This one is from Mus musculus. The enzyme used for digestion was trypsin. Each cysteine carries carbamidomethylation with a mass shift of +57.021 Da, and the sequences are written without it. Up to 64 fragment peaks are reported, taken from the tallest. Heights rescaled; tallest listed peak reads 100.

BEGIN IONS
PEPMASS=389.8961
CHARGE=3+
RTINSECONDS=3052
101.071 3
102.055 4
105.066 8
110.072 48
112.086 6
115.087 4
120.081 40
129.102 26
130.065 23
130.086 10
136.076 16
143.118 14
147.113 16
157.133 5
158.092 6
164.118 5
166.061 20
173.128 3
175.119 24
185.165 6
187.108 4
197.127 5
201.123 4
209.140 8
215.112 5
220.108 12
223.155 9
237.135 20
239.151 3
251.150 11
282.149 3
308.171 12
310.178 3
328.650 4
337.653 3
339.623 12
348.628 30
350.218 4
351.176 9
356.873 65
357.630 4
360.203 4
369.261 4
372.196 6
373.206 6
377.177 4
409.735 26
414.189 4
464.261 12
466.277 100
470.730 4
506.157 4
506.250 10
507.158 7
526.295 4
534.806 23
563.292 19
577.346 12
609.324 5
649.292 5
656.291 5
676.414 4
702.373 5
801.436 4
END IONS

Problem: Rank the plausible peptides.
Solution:
#1 VHLVRPGSFR - high

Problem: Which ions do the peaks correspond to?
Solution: 175.119: y1+; 563.292: y5+; 282.149: y5++; 360.203: y6++; 409.735: y7++; 466.277: y8++; 534.806: y9++; 356.873: y9+++; 237.135: b2+; 350.218: b3+; 158.092: y1-NH3+; 702.373: y6-NH3+; 801.436: y7-NH3+; 526.295: y9-NH3++; 209.140: a2+; 223.155: internal-HL-CO; 251.150: internal-HL; 369.261: internal-LVR; 110.072: immonium H; 112.086: immonium R-NH3; 120.081: immonium F